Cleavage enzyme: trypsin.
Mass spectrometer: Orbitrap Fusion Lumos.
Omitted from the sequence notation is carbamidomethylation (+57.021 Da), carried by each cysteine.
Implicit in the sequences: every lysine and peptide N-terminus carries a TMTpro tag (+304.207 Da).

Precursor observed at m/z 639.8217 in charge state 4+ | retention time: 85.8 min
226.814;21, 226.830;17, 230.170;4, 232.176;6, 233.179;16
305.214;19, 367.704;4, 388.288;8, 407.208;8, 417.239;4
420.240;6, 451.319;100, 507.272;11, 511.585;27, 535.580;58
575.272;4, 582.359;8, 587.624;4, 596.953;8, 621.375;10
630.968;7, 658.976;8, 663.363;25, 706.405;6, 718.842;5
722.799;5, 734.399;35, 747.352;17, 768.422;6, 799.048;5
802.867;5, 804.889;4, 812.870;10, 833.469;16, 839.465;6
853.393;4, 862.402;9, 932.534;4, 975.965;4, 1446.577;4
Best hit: DSVGAVVMGPYADLAEGMK with a calcium ion in place of two protons (+37.947 Da) (unlocalised)
Estimated probability: 0.90
Precursor neutral mass: 2555.258 Da
Assignments: 451.319 is y1 | 734.399 is b5 | 663.363 is b4 | 305.214 is intact tag | 747.352 is y11 2+ | 833.469 is b6 | 507.272 is b2 | 812.870 is y12 2+ | 621.375 is y3-H2O | 862.402 is y13 2+ | 582.359 is y2 | 839.465 is y5 | 768.422 is y4 | 706.405 is a5 | 420.240 is b1 | 718.842 is y10 2+ | 975.965 is y16 2+ | 853.393 is y13-H2O 2+ | 932.534 is b7